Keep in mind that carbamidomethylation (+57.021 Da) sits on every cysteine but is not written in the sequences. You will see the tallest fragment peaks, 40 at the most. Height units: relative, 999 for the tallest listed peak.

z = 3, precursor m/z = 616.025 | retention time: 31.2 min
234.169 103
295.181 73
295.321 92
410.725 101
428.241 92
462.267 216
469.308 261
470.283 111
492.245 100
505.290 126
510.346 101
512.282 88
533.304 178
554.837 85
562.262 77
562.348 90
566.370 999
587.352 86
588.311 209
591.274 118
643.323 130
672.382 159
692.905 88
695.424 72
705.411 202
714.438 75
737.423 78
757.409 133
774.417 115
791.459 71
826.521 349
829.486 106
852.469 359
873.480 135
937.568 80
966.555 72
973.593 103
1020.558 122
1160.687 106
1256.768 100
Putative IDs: {"PAPPVAGPSVFLFPPKPK": "90%"}
Modified residues: none | Molecular formula: C92H140N20O20 | Explained intensity: 43% | Cleavages seen: 7 of 17 | From protein: Immunoglobulin heavy constant gamma 2 (IGHG2, P01859) | Position in protein: 110-127 | Organism: Homo sapiens | Measured neutral mass: 1845.053 Da | Peptide ends: one end was not made by the enzyme
Marked peaks: 462.267: b5, 469.308: y4, 533.304: b6, 566.370: y5, 692.905: y13^2, 774.417: b9, 826.521: y7, 873.480: b10, 973.593: y8, 1020.558: b11

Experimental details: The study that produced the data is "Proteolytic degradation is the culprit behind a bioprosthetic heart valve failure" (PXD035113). The material is from Homo sapiens. Protein digestion was performed with trypsin. The instrument in this experiment was maXis.